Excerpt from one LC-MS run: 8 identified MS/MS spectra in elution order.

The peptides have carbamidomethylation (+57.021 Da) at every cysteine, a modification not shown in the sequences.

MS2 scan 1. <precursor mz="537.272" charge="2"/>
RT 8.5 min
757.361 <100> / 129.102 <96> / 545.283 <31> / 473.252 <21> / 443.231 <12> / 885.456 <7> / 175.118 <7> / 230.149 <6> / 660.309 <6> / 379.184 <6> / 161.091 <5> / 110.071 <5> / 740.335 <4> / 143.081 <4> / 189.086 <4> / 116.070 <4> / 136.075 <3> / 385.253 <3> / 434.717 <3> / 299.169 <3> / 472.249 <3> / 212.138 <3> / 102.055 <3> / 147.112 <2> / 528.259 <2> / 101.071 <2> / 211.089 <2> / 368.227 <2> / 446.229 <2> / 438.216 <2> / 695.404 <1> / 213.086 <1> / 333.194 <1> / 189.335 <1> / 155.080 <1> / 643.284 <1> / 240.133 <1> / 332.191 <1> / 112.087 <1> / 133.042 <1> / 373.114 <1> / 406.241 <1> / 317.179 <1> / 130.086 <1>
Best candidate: STKPDCPIR, 0.99
Ions assigned:
| m/z | ion |
|---|---|
| 175.118 | y1 +R |
| 385.253 | y3 +PI |
| 545.283 | y4 +C |
| 660.309 | y5 +D |
| 757.361 | y6 +P |
| 379.184 | y6²⁺ |
| 885.456 | y7 +K |
| 443.231 | y7²⁺ |
| 189.086 | b2 +ST |
| 317.179 | b3 +K |
| 368.227 | y3-NH3 |
| 643.284 | y5-NH3 |
| 740.335 | y6-NH3 |
| 434.717 | y7-NH3²⁺ |
| 299.169 | b3-H2O |
| 161.091 | a2 |
| 212.138 | internal TK-H2O |
| 213.086 | internal PD |
| 230.149 | internal TK |
| 373.114 | internal PDC |
| 112.087 | R-NH3 immonium |
| 133.042 | C(cam) immonium |

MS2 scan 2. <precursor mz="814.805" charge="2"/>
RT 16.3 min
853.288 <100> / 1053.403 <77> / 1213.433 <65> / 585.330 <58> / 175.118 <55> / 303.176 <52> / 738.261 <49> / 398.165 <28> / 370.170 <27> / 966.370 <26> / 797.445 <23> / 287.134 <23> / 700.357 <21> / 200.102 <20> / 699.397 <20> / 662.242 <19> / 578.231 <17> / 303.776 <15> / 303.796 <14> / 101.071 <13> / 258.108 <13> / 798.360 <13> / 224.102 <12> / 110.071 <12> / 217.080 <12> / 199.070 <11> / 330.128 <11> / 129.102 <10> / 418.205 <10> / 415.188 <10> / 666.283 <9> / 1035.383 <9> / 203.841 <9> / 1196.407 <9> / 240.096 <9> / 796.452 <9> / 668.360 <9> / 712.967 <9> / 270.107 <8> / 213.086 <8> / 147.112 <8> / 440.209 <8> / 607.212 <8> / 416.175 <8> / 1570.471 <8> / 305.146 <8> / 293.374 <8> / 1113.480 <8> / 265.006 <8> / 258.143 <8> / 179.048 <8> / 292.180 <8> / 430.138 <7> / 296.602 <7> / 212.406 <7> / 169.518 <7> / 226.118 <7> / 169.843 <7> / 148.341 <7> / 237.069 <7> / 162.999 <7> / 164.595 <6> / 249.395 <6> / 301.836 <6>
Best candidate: ESAQCSIDCCDQR, 0.99
Ions assigned:
| m/z | ion |
|---|---|
| 175.118 | y1 +R |
| 303.176 | y2 +Q |
| 418.205 | y3 +D |
| 578.231 | y4 +C |
| 738.261 | y5 +C |
| 853.288 | y6 +D |
| 966.370 | y7 +I |
| 1053.403 | y8 +S |
| 1213.433 | y9 +C |
| 217.080 | b2 +ES |
| 416.175 | b4 +AQ |
| 1035.383 | y8-H2O |
| 1196.407 | y9-NH3 |
| 662.242 | y10-H2O²⁺ |
| 199.070 | b2-H2O |
| 270.107 | b3-H2O |
| 398.165 | b4-H2O |
| 200.102 | internal AQ |
| 287.134 | internal SAQ |
| 101.071 | Q immonium |

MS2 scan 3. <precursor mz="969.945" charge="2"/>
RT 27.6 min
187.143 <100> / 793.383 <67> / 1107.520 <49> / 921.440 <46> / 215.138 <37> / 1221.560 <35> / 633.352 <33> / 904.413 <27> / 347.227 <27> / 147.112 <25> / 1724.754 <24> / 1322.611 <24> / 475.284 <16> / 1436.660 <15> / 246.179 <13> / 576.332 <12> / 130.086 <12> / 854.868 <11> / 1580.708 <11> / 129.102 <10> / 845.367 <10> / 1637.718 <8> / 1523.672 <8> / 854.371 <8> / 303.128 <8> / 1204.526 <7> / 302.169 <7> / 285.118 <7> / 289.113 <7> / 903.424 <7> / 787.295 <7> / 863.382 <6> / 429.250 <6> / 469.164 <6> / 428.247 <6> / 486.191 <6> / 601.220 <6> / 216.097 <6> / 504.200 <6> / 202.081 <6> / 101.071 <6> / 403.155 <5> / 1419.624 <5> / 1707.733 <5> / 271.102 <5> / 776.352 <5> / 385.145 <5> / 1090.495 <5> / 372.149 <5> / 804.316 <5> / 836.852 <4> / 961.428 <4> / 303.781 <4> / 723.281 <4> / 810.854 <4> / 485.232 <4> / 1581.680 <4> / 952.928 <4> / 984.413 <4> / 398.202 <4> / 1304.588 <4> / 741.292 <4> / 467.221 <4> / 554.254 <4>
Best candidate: TISGGSNTNWQCGTQTVK, 0.99
Ions assigned:
| m/z | ion |
|---|---|
| 147.112 | y1 +K |
| 246.179 | y2 +V |
| 347.227 | y3 +T |
| 475.284 | y4 +Q |
| 576.332 | y5 +T |
| 633.352 | y6 +G |
| 793.383 | y7 +C |
| 921.440 | y8 +Q |
| 1107.520 | y9 +W |
| 1221.560 | y10 +N |
| 1322.611 | y11 +T |
| 1436.660 | y12 +N |
| 1523.672 | y13 +S |
| 1580.708 | y14 +G |
| 1637.718 | y15 +G |
| 1724.754 | y16 +S |
| 215.138 | b2 +TI |
| 302.169 | b3 +S |
| 129.102 | y1-H2O |
| 130.086 | y1-NH3 |
| 776.352 | y7-NH3 |
| 903.424 | y8-H2O |
| 904.413 | y8-NH3 |
| 1090.495 | y9-NH3 |
| 1204.526 | y10-NH3 |
| 1304.588 | y11-H2O |
| 1419.624 | y12-NH3 |
| 810.854 | y15-NH3²⁺ |
| 1707.733 | y16-NH3 |
| 854.371 | y16-NH3²⁺ |
| 398.202 | b5-H2O |
| 485.232 | b6-H2O |
| 187.143 | a2 |
| 961.428 | precursor-NH3²⁺ |
| 202.081 | internal SN |
| 216.097 | internal NT |
| 285.118 | internal SNT-H2O |
| 289.113 | internal SGGS |
| 303.128 | internal SNT |
| 101.071 | Q immonium |
| 854.868 | y16-NH3²⁺ isotope |

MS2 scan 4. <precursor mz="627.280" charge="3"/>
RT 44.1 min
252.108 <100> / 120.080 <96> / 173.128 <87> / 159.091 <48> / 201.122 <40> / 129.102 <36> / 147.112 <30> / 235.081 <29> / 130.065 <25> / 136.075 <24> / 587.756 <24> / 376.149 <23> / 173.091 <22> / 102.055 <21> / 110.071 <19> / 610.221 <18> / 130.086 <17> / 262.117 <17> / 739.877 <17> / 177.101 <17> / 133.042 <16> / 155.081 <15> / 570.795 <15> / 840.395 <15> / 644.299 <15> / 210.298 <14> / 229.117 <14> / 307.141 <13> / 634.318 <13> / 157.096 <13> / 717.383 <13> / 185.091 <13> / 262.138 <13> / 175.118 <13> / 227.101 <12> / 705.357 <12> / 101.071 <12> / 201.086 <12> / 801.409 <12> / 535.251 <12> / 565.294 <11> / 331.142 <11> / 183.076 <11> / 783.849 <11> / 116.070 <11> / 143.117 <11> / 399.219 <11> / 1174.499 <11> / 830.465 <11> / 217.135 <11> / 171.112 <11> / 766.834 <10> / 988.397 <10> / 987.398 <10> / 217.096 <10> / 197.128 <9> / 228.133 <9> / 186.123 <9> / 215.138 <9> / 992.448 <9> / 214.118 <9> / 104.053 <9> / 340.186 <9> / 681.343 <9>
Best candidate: EAFNMIDQNHDGFVDK, 0.90
Ions assigned:
| m/z | ion |
|---|---|
| 147.112 | y1 +K |
| 262.138 | y2 +D |
| 565.294 | y5 +GFV |
| 1174.499 | y10 |
| 587.756 | y10²⁺ |
| 644.299 | y11²⁺ +I |
| 766.834 | y13²⁺ +NM |
| 201.086 | b2 +EA |
| 129.102 | y1-H2O |
| 130.086 | y1-NH3 |
| 183.076 | b2-H2O |
| 102.055 | a1 |
| 173.091 | a2 |
| 101.071 | Q immonium |
| 104.053 | M immonium |
| 110.071 | H immonium |
| 120.080 | F immonium |

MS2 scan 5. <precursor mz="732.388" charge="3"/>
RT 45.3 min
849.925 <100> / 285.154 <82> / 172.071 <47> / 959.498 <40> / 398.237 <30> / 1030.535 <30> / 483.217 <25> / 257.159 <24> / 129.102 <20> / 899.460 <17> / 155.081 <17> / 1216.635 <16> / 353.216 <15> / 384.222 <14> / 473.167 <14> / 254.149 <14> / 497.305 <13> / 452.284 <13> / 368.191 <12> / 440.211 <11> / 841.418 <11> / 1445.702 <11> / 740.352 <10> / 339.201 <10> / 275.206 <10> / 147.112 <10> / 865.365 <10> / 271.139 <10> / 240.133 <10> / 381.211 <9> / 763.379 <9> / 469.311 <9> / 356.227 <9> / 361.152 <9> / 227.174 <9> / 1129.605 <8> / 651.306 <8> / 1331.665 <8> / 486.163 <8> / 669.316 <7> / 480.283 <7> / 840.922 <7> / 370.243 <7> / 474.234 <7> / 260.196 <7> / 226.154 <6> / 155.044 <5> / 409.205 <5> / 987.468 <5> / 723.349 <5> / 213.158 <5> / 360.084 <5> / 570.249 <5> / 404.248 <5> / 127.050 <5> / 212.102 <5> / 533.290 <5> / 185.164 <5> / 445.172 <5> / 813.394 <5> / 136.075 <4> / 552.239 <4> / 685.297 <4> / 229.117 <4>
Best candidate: GNILVPGVNDSVAPVTEEEKK, 0.99
Ions assigned:
| m/z | ion |
|---|---|
| 147.112 | y1 +K |
| 275.206 | y2 +K |
| 404.248 | y3 +E |
| 533.290 | y4 +E |
| 763.379 | y6 +TE |
| 959.498 | y8 +PV |
| 1030.535 | y9 +A |
| 1129.605 | y10 +V |
| 1216.635 | y11 +S |
| 1331.665 | y12 +D |
| 1445.702 | y13 +N |
| 723.349 | y13²⁺ |
| 849.925 | y16²⁺ +PGV |
| 899.460 | y17²⁺ +V |
| 172.071 | b2 +GN |
| 285.154 | b3 +I |
| 398.237 | b4 +L |
| 497.305 | b5 +V |
| 129.102 | y1-H2O |
| 840.922 | y16-H2O²⁺ |
| 841.418 | y16-NH3²⁺ |
| 155.044 | b2-NH3 |
| 381.211 | b4-NH3 |
| 480.283 | b5-NH3 |
| 257.159 | a3 |
| 370.243 | a4 |
| 469.311 | a5 |
| 155.081 | internal PG |
| 185.164 | internal LV-CO |
| 213.158 | internal LV |
| 227.174 | internal IL |
| 254.149 | internal VPG |
| 271.139 | internal GVN |
| 353.216 | internal VPGV |
| 368.191 | internal PGVN |
| 483.217 | internal PGVND |
| 570.249 | internal PGVNDS |
| 685.297 | internal PVTEEE |

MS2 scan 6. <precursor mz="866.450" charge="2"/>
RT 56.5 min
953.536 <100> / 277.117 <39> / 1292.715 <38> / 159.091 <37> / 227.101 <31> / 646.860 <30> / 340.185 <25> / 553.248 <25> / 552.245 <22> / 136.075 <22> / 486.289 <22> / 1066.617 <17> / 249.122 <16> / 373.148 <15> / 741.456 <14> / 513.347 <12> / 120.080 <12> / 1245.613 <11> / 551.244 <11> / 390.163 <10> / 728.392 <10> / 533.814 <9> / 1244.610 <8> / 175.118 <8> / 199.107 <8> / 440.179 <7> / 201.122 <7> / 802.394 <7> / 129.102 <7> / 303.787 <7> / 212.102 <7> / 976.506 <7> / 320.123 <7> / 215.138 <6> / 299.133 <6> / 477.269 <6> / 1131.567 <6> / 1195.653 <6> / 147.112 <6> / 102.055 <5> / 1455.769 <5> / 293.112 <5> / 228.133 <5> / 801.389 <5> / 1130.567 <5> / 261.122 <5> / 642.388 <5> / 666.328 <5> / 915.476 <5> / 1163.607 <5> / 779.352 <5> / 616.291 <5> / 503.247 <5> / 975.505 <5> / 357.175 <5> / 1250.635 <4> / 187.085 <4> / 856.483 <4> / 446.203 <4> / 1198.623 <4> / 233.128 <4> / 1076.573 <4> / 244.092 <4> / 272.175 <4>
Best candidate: FEYPELPDVEPLKR, 0.99
Ions assigned:
| m/z | ion |
|---|---|
| 175.118 | y1 +R |
| 513.347 | y4 +PLK |
| 642.388 | y5 +E |
| 741.456 | y6 +V |
| 856.483 | y7 +D |
| 953.536 | y8 +P |
| 477.269 | y8²⁺ |
| 1066.617 | y9 +L |
| 533.814 | y9²⁺ |
| 1195.653 | y10 +E |
| 1292.715 | y11 +P |
| 646.860 | y11²⁺ |
| 1455.769 | y12 +Y |
| 728.392 | y12²⁺ |
| 277.117 | b2 +FE |
| 440.179 | b3 +Y |
| 779.352 | b6 +PEL |
| 249.122 | a2 |
| 199.107 | internal PE-CO |
| 227.101 | internal PE |
| 233.128 | internal YP-CO |
| 261.122 | internal YP |
| 293.112 | internal EY |
| 340.185 | internal PEL |
| 390.163 | internal EYP |
| 503.247 | internal YPEL |
| 102.055 | E immonium |
| 120.080 | F immonium |
| 136.075 | Y immonium |

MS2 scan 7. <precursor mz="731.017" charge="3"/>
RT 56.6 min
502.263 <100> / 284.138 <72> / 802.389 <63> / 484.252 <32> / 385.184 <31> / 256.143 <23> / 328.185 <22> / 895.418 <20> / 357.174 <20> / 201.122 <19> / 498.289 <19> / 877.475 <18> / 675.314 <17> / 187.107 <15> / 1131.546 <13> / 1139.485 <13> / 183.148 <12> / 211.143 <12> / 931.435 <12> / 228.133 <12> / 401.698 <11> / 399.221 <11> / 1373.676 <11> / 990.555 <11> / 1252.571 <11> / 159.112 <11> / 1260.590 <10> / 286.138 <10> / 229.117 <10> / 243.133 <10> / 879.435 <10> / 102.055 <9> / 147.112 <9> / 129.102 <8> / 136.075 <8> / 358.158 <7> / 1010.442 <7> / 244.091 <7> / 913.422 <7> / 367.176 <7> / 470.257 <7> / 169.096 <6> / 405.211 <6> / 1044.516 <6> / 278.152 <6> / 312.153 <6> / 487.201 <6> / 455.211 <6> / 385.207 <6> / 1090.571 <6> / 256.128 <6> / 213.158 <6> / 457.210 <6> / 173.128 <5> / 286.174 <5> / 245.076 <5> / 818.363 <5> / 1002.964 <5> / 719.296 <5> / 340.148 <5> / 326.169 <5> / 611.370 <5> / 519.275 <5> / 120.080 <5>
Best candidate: VSSCGLDVLESLEPGEEKDK, 0.99
Ions assigned:
| m/z | ion |
|---|---|
| 147.112 | y1 +K |
| 519.275 | y4 +EKD |
| 802.389 | y7 +PGE |
| 401.698 | y7²⁺ |
| 931.435 | y8 +E |
| 1044.516 | y9 +L |
| 1131.546 | y10 +S |
| 1373.676 | y12 +LE |
| 879.435 | y16²⁺ |
| 1002.964 | y18²⁺ +SC |
| 187.107 | b2 +VS |
| 719.296 | b7 |
| 818.363 | b8 +V |
| 1260.590 | b12 |
| 129.102 | y1-H2O |
| 913.422 | y8-H2O |
| 457.210 | y8-H2O²⁺ |
| 169.096 | b2-H2O |
| 256.128 | b3-H2O |
| 159.112 | a2 |
| 286.138 | internal GLD |
| 328.185 | internal LDV |
| 385.207 | internal GLDV |
| 102.055 | E immonium |
Likely also present: LPIEDPYLEDMK, 2+, precursor 731.86. Ions: b2 211.143, y2 278.152, y7 895.418, y8 1010.442, y9 1139.485, y10 1252.571

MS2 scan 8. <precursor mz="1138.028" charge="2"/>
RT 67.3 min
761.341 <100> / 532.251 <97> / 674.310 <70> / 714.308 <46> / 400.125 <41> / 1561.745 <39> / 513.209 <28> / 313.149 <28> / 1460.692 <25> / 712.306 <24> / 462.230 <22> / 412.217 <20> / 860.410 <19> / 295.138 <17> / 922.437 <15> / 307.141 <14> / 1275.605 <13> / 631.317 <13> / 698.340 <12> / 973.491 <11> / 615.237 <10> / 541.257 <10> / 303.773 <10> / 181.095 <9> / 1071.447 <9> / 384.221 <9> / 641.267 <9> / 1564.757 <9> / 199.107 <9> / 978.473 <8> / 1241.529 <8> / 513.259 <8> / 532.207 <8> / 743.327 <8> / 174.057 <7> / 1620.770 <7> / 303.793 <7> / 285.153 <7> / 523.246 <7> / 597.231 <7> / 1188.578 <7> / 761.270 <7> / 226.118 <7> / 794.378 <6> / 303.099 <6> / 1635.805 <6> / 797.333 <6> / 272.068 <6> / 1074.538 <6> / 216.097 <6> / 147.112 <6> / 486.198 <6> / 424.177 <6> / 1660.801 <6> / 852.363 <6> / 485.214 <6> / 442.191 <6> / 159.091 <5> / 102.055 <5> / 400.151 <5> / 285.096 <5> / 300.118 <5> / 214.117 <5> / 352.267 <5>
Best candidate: [+42.0106]-MEPTNVTGQSNTLVSPDWEK, 0.99
Ions assigned:
| m/z | ion |
|---|---|
| 147.112 | y1 +K |
| 462.230 | y3 +WE |
| 674.310 | y5 +PD |
| 761.341 | y6 +S |
| 860.410 | y7 +V |
| 973.491 | y8 +L |
| 1074.538 | y9 +T |
| 1188.578 | y10 +N |
| 1275.605 | y11 +S |
| 1460.692 | y13 +GQ |
| 1561.745 | y14 +T |
| 1660.801 | y15 +V |
| 174.057 | b1 +[+42.0106]-M |
| 303.099 | b2 +E |
| 400.151 | b3 +P |
| 615.237 | b5 +TN |
| 714.308 | b6 +V |
| 743.327 | y6-H2O |
| 978.473 | y18-NH3²⁺ |
| 597.231 | b5-H2O |
| 181.095 | internal PT-H2O |
| 199.107 | internal PT |
| 214.117 | internal NV |
| 216.097 | internal TN |
| 295.138 | internal PTN-H2O |
| 300.118 | internal SPD |
| 313.149 | internal PTN |
| 412.217 | internal PTNV |
| 442.191 | internal EPTN |
| 486.198 | internal SPDW |
| 102.055 | E immonium |
| 159.091 | W immonium |

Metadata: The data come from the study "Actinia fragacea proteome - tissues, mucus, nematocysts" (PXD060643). Sample from Actinia fragacea. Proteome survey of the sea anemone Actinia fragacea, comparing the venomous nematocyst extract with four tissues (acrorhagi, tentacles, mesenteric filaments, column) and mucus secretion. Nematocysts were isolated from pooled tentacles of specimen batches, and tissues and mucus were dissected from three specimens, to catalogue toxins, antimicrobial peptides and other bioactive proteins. Experimental condition: extract: SDT buffer protein extract, trypsin digest. Peptides were generated by digestion with trypsin. The instrument was Q Exactive HF, and the fragmentation method was HCD.